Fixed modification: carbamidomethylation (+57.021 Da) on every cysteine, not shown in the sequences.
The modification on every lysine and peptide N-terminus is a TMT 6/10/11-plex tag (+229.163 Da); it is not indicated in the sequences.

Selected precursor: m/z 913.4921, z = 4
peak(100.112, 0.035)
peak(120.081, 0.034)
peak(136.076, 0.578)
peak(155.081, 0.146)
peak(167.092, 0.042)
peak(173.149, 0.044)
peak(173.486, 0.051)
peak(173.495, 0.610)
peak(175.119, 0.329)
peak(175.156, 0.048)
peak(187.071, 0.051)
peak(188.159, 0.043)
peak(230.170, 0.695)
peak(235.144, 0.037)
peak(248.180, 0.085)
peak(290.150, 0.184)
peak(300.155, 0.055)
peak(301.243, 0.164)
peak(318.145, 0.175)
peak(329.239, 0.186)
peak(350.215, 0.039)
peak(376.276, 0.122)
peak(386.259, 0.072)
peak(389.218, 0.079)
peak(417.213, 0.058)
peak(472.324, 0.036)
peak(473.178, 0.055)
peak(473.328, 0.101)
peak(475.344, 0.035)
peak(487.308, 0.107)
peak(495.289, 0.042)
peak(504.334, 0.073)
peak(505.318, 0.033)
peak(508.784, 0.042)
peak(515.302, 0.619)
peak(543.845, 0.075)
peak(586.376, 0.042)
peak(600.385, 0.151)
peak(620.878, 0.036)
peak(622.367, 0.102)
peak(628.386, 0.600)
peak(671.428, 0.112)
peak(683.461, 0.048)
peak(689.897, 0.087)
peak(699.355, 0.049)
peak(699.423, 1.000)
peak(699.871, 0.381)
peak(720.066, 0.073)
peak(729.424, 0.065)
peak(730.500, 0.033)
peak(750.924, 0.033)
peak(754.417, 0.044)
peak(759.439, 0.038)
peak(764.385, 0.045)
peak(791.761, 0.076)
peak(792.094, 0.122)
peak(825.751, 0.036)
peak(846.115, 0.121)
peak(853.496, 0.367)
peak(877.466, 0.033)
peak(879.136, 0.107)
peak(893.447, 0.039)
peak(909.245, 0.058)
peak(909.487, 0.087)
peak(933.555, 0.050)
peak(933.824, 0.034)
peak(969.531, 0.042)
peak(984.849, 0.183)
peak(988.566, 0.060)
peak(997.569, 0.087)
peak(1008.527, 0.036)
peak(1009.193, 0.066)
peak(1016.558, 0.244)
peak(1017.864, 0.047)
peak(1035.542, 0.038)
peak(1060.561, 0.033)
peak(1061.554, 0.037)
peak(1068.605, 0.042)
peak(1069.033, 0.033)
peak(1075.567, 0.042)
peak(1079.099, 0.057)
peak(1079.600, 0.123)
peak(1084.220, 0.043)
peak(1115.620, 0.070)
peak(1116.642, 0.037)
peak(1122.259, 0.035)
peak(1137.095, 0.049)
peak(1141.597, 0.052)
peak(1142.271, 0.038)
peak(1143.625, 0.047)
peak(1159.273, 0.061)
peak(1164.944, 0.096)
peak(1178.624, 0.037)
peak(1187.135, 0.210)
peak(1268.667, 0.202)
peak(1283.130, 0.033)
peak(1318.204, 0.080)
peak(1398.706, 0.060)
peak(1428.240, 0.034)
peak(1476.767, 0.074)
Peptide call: VGEIAPGYVYSEYEKEYEKEQALIR
Match probability: 0.99
Could also be: none found
Modified residues: only the fixed ones; Chemical formula: C159[13C]12H263N34[15N]3O50; Calculated mass: 3649.9488 Da; Cleavages seen: 22 of 24; Order not shown by the fragments: Y17-E18
Identified fragments: imm Y = 136.076, internal PG = 155.081, y1 = 175.119, internal GE = 187.071, intact tag = 230.170, internal GEI = 300.155, a1 = 301.243, internal PGY = 318.145, b1 = 329.239, b2 = 386.259, internal PGYV = 417.213, y4 = 472.324, a3 = 487.308, b3 = 515.302, y7^2 = 543.845, y5 = 600.385, y11^3 = 622.367, b4 = 628.386, a5 = 671.428, y9^2 = 689.897, b5 = 699.423, y6 = 729.424, y10^2 = 754.417, y15^3 = 791.761, y15^3+i = 792.094, y16^3 = 846.115, b7 = 853.496, y17^3 = 879.136, y20^3 = 984.849, y12-H2O^2 = 988.566, y12^2 = 997.569, y21^3 = 1008.527, b8 = 1016.558, b20^3 = 1017.864, y13^2 = 1079.099, y13^2+i = 1079.600, b22^3 = 1084.220, b9 = 1115.620, b16^2 = 1137.095, y14^2 = 1143.625, y15-NH3^2 = 1178.624, y15^2 = 1187.135, y16^2 = 1268.667, b18^2 = 1283.130, y17^2 = 1318.204, y19^2 = 1428.240, y20^2 = 1476.767

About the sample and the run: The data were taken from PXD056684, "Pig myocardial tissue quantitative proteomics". Taxonomy: Sus scrofa domesticus. Experimental condition: strain: Large White; material: myocardial tissue. Enzymatic digestion was performed using trypsin. Acquired on Orbitrap Fusion with HCD.